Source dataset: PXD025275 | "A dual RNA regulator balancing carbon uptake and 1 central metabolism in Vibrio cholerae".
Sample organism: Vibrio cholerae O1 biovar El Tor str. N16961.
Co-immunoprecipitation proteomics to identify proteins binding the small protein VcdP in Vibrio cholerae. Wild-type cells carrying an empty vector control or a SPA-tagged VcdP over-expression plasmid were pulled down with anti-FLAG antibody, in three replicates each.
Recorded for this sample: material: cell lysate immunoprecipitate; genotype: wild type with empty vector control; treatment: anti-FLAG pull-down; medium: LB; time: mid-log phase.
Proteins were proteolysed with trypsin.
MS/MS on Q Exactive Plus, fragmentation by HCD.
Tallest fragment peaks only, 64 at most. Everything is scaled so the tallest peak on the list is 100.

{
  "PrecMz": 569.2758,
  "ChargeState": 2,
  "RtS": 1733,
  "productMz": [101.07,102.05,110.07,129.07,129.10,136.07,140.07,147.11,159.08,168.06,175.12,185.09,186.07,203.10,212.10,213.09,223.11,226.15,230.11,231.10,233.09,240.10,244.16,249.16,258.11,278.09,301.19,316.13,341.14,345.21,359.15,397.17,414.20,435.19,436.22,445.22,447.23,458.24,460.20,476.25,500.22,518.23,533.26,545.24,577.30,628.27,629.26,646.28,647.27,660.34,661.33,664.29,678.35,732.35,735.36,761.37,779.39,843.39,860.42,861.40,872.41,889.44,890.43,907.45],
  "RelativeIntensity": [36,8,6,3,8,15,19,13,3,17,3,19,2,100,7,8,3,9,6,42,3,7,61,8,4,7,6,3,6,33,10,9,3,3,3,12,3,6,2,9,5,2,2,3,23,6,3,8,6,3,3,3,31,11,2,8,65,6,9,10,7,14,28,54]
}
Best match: TEQTTTMTPK (confidence 0.99)
Modifications: none | Theoretical neutral mass: 1136.5383 Da | Mass error: -1.1 ppm | Matched intensity: 73% | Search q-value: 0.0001 | Precursor neutral mass: 1136.537 Da
Peak assignments:
203.10 → a(2)
779.39 → y(7)
244.16 → y(2)
907.45 → y(8)
231.10 → b(2)
101.07 → imm. Q
345.21 → y(3)
678.35 → y(6)
890.43 → y(8)-17
577.30 → y(5)
889.44 → y(8)-18
147.11 → y(1)
445.22 → y(8)-18^2+
359.15 → b(3)
476.25 → y(4)
226.15 → y(2)-18
129.10 → y(1)-18
102.05 → imm. E
213.09 → b(2)-18
240.10 → int(EQ-18)
212.10 → int(QT-18)
341.14 → b(3)-18
230.11 → int(QT)
458.24 → y(4)-18
258.11 → int(EQ)
660.34 → y(6)-18
233.09 → int(TM)
435.19 → int(TTTM)
460.20 → b(4)